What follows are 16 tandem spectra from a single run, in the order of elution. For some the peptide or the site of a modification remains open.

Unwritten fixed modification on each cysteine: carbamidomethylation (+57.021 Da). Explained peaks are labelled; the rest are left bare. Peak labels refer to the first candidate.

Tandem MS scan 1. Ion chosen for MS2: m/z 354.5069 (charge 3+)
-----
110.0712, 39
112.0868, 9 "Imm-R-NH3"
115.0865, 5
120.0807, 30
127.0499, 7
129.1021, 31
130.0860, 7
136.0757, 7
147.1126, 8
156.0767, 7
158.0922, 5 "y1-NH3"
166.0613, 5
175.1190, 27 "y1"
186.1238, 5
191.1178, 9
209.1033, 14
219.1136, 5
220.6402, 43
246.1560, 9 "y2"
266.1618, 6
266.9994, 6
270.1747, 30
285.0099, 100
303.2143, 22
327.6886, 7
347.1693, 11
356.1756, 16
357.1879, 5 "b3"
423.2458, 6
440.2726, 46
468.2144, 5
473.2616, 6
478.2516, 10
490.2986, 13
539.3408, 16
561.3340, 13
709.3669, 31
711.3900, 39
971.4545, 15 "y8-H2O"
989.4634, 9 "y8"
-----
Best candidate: AERAEEEAR picked at isotope +1
Reliability: medium
Runners-up: n/a

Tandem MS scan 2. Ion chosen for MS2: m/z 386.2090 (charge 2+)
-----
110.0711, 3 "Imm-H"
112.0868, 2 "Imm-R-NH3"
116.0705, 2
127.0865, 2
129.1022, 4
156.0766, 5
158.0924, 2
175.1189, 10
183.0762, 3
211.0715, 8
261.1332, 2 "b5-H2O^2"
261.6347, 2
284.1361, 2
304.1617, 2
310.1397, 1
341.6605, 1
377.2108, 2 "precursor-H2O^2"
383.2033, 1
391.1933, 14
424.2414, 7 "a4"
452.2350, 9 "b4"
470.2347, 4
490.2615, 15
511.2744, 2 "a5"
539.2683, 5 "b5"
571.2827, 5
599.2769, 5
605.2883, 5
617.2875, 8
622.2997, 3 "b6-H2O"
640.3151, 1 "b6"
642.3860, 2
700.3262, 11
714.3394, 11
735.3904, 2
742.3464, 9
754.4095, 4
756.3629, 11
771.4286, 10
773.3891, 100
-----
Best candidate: RGTHSTL
Reliability: low
Runners-up: n/a

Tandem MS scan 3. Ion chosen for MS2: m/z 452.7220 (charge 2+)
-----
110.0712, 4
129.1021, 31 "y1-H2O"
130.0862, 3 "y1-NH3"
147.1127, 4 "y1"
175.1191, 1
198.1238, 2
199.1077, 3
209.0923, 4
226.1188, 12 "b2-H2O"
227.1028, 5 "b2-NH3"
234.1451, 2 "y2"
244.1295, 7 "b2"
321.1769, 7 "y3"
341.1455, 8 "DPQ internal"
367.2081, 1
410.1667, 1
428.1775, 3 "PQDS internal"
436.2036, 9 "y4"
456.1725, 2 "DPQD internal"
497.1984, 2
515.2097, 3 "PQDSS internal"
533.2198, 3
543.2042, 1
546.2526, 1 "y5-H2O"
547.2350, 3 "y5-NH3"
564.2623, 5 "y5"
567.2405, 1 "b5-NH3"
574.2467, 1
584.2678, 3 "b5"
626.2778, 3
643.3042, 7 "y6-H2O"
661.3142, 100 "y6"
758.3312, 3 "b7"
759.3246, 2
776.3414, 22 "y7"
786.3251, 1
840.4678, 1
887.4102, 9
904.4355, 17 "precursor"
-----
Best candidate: KDPQDSSK
Reliability: high
Runners-up: n/a

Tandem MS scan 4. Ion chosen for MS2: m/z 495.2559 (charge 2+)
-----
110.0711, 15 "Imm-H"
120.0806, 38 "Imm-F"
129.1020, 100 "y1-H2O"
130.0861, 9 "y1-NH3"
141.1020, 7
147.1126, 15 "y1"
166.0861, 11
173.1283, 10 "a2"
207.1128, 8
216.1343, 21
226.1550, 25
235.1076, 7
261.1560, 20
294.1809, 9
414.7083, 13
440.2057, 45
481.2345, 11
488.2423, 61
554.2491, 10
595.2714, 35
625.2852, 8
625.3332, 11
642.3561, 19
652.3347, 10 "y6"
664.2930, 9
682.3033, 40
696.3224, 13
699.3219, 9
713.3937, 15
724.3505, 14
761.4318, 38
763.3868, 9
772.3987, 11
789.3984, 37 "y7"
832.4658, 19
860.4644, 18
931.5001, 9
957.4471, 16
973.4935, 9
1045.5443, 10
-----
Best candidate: SLHDSGFVK
Reliability: medium
Runners-up: n/a

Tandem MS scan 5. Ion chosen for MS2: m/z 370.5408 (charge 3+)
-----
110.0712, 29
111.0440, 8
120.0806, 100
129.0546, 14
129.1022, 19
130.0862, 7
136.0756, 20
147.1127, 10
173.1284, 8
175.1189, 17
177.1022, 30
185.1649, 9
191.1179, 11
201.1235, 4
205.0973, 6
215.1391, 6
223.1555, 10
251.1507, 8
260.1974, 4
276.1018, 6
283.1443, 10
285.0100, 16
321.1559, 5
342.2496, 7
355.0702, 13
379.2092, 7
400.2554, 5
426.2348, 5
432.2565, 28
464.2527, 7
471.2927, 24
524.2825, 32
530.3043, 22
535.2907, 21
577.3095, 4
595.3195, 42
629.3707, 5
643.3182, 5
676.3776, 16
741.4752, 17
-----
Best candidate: unassigned

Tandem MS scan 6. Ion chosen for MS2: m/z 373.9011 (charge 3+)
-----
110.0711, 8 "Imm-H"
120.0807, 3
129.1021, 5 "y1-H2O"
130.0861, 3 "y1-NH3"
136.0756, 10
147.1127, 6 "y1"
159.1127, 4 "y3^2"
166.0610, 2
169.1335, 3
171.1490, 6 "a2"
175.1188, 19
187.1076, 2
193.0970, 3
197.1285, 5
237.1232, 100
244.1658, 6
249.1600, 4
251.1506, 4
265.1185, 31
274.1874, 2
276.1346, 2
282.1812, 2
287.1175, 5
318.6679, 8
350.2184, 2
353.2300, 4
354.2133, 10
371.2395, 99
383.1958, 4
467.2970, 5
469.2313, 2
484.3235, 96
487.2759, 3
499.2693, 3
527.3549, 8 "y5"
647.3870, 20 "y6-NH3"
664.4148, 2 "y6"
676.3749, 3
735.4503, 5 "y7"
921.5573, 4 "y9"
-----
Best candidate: VVSVAHPIAVK
Reliability: fairly high
Runners-up: n/a

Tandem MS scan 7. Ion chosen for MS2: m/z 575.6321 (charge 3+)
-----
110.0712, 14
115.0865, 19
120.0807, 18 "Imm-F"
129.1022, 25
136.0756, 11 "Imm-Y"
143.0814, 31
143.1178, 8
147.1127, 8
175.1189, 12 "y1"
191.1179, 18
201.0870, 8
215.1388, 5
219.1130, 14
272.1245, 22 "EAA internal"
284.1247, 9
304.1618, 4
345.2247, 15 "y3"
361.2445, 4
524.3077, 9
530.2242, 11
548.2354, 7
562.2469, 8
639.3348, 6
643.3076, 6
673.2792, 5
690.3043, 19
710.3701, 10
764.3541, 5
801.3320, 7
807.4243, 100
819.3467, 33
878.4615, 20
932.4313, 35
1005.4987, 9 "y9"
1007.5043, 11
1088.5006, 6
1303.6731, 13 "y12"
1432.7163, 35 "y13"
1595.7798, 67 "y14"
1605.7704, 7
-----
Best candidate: KYEAARPEFATDGIR picked at isotope +1
Reliability: medium
Runners-up: n/a

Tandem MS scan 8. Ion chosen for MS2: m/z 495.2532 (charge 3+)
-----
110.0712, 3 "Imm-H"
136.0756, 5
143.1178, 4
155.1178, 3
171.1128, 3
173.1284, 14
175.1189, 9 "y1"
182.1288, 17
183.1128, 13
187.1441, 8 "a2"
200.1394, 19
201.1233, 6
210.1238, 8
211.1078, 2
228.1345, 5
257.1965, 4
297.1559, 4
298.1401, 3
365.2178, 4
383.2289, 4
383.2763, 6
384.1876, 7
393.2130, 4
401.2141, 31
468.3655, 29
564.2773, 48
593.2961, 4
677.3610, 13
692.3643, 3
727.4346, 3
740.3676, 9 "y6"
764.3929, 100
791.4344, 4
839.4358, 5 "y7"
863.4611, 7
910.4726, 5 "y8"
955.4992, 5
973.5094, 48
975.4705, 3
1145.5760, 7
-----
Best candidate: TIGSSQAVADELHR
Reliability: medium
Runners-up: n/a

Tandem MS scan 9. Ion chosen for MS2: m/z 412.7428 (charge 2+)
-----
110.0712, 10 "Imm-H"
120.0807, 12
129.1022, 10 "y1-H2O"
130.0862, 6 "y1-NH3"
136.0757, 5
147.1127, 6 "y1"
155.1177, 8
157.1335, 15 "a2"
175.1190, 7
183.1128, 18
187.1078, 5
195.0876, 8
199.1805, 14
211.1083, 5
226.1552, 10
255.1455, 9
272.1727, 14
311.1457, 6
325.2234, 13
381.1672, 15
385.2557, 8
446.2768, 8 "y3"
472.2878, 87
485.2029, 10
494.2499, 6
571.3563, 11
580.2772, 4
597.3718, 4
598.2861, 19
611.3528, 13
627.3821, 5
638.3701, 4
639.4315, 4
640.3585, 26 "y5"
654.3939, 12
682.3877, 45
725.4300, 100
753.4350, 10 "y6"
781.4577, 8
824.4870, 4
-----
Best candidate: ALGHWIK
Reliability: medium
Runners-up: n/a

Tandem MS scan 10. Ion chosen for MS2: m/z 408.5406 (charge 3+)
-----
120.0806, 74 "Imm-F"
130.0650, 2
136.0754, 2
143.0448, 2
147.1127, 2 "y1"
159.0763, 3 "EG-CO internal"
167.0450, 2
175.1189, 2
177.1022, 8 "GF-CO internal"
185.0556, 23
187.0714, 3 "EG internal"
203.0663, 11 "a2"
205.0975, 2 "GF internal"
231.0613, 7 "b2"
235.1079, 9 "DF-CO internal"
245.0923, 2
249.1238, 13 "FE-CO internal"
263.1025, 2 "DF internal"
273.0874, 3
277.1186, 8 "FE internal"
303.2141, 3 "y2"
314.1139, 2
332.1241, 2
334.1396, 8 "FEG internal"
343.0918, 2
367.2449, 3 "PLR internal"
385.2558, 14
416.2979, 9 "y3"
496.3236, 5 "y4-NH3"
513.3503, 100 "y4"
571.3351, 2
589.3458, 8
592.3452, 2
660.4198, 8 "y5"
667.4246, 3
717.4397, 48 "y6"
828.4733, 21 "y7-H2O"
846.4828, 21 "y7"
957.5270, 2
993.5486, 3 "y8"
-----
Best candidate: DDFEGFPLRK
Reliability: high
Runners-up: n/a

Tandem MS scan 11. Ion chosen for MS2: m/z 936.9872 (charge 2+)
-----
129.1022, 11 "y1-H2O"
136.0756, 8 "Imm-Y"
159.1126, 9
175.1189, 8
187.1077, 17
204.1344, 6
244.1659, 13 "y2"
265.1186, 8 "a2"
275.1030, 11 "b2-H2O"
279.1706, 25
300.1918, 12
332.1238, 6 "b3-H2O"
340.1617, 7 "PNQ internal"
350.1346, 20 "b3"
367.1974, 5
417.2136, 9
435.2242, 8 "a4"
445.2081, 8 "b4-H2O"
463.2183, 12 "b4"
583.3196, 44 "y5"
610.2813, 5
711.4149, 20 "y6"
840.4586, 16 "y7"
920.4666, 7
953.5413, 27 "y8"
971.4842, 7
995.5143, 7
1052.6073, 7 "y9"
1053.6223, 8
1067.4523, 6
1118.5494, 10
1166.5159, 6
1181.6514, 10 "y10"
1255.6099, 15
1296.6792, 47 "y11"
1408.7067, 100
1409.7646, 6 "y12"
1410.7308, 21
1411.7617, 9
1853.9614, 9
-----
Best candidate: EYGLIDEVLEKPNQPK picked at isotope +1
Reliability: fairly high
Runners-up: n/a

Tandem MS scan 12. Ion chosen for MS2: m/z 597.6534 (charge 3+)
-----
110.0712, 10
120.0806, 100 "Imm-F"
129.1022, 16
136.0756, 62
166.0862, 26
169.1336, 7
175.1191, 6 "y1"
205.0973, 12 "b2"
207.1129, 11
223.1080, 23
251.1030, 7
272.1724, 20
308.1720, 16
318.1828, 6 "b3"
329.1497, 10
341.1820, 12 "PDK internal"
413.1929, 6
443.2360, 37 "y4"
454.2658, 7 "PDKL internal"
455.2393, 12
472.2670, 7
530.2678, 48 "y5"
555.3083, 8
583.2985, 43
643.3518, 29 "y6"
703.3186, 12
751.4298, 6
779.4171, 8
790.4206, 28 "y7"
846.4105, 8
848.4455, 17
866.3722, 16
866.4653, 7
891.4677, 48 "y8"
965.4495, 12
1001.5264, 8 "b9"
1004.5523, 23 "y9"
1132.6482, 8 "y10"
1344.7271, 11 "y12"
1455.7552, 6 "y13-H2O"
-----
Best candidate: FGLEPDKLTFLSPNGR
Reliability: high
Runners-up: n/a

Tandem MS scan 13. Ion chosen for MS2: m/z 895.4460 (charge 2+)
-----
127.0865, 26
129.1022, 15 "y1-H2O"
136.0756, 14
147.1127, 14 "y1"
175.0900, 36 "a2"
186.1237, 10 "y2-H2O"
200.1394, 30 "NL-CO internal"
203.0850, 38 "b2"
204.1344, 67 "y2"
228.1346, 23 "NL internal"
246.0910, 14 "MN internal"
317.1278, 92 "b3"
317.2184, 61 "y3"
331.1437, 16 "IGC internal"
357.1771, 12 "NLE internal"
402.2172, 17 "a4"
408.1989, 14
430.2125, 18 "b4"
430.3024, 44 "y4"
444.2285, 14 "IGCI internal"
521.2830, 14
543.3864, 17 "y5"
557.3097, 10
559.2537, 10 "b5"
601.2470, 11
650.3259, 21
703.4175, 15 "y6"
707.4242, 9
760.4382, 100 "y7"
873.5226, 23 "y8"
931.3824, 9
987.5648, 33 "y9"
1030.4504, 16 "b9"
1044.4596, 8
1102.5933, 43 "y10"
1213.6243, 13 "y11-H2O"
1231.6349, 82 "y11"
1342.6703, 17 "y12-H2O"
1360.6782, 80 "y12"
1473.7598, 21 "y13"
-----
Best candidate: AMNLEEDNIGCIILGK
Reliability: high
Runners-up: n/a

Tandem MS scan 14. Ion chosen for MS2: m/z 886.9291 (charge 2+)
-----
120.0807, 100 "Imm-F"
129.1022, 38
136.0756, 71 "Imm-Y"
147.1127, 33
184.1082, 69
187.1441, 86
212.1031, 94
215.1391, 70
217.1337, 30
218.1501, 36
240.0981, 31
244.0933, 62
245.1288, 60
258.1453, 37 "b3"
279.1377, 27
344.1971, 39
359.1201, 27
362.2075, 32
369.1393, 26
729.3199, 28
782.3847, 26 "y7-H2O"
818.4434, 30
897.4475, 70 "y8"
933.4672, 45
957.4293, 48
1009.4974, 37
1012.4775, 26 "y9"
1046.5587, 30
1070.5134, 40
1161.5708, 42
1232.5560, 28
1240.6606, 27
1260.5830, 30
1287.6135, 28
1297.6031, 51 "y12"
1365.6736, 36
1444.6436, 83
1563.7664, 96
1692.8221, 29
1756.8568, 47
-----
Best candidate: SGIAFGEVDPLGYVHPD
Reliability: medium
Runners-up: n/a

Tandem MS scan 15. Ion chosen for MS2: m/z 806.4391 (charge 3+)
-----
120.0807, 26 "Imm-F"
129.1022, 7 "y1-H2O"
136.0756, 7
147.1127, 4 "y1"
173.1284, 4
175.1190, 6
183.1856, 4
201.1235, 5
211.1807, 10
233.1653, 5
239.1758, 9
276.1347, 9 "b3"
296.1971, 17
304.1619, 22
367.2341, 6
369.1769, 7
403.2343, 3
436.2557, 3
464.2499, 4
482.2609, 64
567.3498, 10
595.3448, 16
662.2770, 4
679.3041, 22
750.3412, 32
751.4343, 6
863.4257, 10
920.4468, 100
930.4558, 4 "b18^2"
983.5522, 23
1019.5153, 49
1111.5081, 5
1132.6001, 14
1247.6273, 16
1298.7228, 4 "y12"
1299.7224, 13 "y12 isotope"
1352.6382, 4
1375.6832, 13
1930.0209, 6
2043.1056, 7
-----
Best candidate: AGFVISDSNVKPEDTLADILALK picked at isotope +1
Reliability: low
Runners-up: n/a

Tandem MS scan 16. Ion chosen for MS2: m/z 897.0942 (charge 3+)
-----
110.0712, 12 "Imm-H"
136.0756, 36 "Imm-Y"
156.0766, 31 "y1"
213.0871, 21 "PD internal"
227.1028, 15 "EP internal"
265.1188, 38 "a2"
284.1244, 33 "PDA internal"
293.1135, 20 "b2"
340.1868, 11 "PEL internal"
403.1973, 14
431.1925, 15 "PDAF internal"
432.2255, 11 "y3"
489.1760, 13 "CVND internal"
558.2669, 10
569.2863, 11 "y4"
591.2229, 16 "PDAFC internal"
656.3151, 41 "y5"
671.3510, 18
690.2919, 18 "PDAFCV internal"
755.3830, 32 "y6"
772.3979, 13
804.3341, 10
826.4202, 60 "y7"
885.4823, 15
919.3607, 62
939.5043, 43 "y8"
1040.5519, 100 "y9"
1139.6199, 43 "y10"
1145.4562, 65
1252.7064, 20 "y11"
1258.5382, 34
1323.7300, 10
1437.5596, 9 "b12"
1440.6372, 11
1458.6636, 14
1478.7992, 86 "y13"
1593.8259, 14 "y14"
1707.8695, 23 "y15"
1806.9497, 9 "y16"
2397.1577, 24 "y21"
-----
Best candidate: YEPDAFCVNDPELVTLAVSHYLH
Reliability: high
Runners-up: n/a

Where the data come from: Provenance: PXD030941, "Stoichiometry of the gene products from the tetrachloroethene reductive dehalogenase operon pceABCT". Digested with trypsin. Run on Orbitrap Exploris 480.